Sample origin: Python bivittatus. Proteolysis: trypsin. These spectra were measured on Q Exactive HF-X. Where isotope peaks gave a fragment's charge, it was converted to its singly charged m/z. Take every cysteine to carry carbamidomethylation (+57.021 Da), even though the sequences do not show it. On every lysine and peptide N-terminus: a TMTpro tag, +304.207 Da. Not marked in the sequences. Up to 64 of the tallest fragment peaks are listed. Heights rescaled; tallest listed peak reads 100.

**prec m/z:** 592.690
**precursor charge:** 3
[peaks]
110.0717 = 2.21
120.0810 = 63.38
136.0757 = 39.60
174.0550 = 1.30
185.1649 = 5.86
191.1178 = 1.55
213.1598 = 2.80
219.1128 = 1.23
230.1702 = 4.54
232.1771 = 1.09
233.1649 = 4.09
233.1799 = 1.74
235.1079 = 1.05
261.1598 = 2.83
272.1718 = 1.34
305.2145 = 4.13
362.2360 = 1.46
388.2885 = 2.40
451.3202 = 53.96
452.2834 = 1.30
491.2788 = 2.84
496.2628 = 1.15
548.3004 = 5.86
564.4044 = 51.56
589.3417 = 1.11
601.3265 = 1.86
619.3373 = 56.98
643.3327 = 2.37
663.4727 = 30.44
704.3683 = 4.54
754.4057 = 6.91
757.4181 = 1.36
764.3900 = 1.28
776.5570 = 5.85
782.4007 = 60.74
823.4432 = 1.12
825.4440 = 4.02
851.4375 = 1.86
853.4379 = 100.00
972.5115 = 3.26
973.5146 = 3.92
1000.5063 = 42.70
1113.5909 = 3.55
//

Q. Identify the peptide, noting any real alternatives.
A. {"GEGAYAFIVLK": "99%"}

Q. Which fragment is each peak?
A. b6+ = 853.4379, imm. F = 120.0810, b5+ = 782.4007, b4+ = 619.3373, y1+ = 451.3202, y2+ = 564.4044, b7+ = 1000.5063, imm. Y = 136.0757, y3+ = 663.4727, a5+ = 754.4057, int(IV-CO) = 185.1649, b3+ = 548.3004, y4+ = 776.5570, whole tag = 305.2145, int(FI-CO) = 233.1649, a6+ = 825.4440, a7+ 13C = 973.5146, b8+ = 1113.5909, a7+ = 972.5115, b2+ = 491.2788, int(FI) = 261.1598, int(IV) = 213.1598, b4-H2O+ = 601.3265, int(AF-CO) = 191.1178, b1+ = 362.2360, b5-H2O+ = 764.3900, int(AF) = 219.1128, int(AY) = 235.1079